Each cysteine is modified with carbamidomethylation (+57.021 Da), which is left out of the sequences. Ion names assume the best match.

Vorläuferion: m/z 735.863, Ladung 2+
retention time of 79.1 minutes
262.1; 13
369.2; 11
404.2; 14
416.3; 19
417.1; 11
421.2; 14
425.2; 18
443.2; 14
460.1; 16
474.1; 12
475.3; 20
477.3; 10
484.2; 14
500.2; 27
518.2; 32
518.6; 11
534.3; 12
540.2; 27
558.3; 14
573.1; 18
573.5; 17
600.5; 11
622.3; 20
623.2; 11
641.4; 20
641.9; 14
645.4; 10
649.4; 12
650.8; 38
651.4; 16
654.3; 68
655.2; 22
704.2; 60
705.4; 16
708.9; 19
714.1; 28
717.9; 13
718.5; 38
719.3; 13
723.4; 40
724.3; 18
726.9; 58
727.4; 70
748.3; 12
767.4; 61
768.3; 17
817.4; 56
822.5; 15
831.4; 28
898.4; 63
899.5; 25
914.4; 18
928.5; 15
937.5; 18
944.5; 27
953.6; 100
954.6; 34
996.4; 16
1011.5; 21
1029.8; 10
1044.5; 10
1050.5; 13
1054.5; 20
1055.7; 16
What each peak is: prec-H2O 2+ (727.4), y11 2+ (654.3), y6 (723.4), b7-H2O (831.4), y4 (475.3), y5 (622.3), y6 iso1 (724.3), y8 (937.5), b8 (996.4), y7 (822.5), y3 or b3-NH3 (404.2), b3 (421.2), y9 or b9-NH3 (1050.5), b5 (649.4), b4 (534.3), b6 (748.3)
ID: YEQLDVTFAQTR - very strong, 99%
Modified residues: none; Elemental formula: C65H99N17O22; Theoretical neutral mass: 1469.7151 Da; Organism: Prymnesium parvum

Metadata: The origin of the sample is Prymnesium parvum. Sample conditions: strain: 12B1; material: lyophilized cell pellet; extract: tryptic peptides (urea/SDS lysate). Digestion of the proteins employed trypsin. Instrument used: Orbitrap Fusion. Fragmentation used: CID. Low-resolution MS/MS; allow 0.5 m/z on fragment masses.